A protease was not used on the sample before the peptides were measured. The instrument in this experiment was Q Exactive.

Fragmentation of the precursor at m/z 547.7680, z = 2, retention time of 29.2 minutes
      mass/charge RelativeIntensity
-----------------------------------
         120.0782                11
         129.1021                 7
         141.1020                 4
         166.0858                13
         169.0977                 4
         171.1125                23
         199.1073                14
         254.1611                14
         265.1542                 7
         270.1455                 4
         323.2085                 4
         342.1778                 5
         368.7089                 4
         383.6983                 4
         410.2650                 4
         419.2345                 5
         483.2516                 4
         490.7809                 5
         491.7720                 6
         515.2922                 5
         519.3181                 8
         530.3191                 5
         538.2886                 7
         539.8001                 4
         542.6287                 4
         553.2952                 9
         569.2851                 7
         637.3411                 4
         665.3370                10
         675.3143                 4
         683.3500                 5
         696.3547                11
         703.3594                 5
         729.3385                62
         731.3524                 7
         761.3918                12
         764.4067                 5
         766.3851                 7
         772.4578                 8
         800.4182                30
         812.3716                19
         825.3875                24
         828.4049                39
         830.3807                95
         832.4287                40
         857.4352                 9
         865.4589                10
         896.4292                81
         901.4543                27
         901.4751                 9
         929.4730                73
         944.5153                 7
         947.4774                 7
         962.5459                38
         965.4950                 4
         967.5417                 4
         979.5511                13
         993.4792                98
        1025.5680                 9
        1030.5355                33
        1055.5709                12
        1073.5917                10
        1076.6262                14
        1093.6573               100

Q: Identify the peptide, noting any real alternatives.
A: TPAERQM(+15.99)VF (confidence 99%)

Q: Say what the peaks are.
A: [(166.0858, "y1+ +F"), (265.1542, "y2+ +V"), (696.3547, "y5+ +RQM(+15.99)"), (825.3875, "y6+ +E"), (896.4292, "y7+ +A"), (993.4792, "y8+ +P"), (199.1073, "b2+ +TP"), (270.1455, "b3+ +A"), (683.3500, "b6+ +ERQ"), (342.1778, "b6++"), (830.3807, "b7+ +M(+15.99)"), (761.3918, "y6-CH4SO+"), (832.4287, "y7-CH4SO+"), (665.3370, "b6-H2O+"), (766.3851, "b7-CH4SO+"), (812.3716, "b7-H2O+"), (171.1125, "a2+"), (729.3385, "int PAERQM(+15.99)"), (120.0782, "imm(F)")]

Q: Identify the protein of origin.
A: Pumilio homolog 2 (PUM2, Q8TB72), residues 752 to 760.

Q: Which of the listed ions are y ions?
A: y1, y2, y5, y6, y7 and y8.

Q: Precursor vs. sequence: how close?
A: The m/z calculates to 547.7686, so the error is -1.1 ppm.